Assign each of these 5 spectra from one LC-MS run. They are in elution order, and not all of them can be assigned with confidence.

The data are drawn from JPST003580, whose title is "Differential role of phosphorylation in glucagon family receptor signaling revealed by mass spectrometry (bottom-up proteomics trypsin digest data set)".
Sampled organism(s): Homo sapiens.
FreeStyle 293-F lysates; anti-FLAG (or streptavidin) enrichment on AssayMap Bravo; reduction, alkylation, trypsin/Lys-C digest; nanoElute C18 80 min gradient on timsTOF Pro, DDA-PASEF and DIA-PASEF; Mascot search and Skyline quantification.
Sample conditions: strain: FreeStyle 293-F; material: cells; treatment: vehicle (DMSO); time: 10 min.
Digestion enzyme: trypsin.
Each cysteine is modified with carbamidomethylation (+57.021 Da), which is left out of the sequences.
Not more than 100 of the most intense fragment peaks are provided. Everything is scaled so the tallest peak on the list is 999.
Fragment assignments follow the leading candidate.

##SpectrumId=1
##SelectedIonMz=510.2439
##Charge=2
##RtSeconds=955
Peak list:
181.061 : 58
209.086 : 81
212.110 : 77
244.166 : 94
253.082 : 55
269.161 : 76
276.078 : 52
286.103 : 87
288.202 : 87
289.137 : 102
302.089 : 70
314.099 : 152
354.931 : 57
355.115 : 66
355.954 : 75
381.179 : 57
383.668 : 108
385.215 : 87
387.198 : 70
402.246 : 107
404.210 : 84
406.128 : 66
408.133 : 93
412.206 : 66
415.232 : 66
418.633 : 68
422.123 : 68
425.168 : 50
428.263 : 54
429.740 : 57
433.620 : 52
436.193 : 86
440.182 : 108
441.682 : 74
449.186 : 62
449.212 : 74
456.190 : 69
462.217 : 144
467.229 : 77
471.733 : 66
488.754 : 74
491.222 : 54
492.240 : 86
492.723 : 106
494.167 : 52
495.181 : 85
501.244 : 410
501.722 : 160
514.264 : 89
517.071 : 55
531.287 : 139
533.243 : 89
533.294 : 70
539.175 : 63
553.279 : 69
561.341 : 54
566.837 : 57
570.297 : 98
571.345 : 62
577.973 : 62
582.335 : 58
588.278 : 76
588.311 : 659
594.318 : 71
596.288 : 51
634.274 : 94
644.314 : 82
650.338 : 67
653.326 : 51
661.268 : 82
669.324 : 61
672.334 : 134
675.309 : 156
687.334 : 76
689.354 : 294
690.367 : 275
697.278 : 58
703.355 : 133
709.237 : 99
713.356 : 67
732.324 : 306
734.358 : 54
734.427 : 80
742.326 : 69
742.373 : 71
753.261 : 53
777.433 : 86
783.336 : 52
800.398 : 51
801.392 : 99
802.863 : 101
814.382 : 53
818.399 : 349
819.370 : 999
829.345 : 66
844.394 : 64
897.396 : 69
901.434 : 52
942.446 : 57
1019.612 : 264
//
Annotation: 244.166: y2; 501.244: y4; 501.722: parent-NH3++; 588.278: y5; 675.309: y6; 732.324: y7; 819.370: y8
Likeliest peptide: SLSGSSPCPK
ID confidence: good, 95%
Order taken from the database: S1-L2, P7-C8, P9-K10

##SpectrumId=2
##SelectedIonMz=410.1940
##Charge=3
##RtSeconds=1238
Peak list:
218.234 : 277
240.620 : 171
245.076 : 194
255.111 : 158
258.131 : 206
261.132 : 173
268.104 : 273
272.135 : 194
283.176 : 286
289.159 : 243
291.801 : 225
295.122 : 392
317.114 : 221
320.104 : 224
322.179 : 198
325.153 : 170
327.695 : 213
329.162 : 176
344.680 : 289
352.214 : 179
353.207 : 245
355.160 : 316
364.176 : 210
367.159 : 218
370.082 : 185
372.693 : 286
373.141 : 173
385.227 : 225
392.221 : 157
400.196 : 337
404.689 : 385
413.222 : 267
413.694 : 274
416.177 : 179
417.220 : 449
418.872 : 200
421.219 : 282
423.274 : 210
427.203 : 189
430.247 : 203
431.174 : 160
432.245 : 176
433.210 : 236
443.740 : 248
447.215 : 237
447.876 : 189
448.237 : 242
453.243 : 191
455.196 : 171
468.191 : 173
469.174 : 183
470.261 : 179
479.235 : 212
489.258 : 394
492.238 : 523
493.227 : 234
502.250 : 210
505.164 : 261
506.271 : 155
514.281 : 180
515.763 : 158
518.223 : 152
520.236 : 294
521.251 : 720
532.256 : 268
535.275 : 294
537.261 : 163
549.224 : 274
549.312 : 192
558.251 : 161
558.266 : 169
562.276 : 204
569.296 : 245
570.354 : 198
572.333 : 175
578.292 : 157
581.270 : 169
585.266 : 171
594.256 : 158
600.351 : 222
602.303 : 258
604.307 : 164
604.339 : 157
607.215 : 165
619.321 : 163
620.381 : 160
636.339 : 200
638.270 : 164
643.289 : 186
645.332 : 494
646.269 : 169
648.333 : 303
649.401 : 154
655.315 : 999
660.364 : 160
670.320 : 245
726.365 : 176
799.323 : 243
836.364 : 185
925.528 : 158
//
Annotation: none made
Likeliest peptide: unassigned

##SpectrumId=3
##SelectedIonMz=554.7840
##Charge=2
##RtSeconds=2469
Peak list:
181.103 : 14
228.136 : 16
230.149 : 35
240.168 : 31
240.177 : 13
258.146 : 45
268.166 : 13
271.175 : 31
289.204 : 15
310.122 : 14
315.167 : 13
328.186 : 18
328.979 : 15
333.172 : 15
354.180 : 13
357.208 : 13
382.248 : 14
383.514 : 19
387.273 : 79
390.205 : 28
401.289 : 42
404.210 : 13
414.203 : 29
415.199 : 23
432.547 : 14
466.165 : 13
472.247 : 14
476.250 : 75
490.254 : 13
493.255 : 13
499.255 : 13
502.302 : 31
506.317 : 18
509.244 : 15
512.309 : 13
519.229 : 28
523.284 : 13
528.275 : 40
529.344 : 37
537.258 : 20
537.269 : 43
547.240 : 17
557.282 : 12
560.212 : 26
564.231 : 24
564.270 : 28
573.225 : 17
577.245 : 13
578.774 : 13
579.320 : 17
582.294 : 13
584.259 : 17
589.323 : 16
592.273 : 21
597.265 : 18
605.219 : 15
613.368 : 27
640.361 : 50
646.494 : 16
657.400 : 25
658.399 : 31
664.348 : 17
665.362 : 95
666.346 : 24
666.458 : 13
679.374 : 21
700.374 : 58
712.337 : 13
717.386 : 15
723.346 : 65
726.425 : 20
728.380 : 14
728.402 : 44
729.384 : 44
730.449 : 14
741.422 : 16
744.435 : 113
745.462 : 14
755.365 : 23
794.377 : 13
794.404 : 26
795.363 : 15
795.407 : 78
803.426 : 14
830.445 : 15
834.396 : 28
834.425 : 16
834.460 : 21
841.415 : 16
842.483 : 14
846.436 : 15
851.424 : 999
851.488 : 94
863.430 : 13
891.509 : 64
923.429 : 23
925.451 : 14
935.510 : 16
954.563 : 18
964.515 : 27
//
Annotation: none made
Likeliest peptide: no peptide assigned

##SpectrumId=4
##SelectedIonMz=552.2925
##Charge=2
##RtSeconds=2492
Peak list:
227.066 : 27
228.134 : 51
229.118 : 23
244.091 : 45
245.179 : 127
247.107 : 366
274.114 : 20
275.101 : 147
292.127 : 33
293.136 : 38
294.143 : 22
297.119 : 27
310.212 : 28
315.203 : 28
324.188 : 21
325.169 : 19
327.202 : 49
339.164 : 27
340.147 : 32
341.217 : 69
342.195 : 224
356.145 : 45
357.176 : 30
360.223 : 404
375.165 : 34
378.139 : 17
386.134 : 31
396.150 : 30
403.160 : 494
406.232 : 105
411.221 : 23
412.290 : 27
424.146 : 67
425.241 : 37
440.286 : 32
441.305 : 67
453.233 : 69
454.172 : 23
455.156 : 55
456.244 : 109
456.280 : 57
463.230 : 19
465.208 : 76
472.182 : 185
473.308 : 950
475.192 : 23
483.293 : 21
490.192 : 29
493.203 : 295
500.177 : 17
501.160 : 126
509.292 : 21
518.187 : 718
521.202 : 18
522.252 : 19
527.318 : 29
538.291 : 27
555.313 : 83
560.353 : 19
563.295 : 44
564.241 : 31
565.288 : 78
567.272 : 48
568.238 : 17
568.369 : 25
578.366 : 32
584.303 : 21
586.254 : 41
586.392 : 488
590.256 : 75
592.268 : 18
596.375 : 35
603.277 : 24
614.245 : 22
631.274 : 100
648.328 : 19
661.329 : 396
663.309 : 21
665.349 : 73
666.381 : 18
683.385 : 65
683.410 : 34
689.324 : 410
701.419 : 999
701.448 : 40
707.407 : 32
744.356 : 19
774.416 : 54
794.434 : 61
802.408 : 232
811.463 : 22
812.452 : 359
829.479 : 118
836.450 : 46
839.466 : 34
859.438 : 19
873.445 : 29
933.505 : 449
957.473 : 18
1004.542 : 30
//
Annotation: none made
Likeliest peptide: unidentified

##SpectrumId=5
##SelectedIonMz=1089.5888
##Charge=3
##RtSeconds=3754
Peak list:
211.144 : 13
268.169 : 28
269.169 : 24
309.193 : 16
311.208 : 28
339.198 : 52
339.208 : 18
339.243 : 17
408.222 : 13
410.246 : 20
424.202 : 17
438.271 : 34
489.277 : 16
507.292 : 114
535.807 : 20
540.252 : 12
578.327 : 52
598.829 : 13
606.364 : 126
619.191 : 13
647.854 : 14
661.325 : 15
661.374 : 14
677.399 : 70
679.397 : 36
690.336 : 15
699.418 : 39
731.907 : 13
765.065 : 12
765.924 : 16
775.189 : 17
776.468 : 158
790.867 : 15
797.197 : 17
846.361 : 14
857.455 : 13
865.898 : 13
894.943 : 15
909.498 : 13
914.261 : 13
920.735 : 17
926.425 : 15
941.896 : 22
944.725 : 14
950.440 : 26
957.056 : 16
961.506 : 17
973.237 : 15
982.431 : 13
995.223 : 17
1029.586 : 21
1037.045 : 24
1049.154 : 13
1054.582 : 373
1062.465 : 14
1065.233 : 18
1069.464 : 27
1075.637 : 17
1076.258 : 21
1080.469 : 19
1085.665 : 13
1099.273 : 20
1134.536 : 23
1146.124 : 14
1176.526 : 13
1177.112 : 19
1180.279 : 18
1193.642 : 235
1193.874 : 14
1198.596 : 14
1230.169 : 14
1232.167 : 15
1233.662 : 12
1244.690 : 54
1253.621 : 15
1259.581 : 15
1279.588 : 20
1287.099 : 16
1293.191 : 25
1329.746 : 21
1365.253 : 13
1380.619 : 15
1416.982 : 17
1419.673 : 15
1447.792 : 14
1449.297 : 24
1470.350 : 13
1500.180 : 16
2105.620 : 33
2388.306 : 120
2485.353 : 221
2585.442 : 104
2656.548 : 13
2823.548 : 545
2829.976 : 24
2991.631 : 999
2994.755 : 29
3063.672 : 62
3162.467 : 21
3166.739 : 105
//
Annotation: none made
Likeliest peptide: unassigned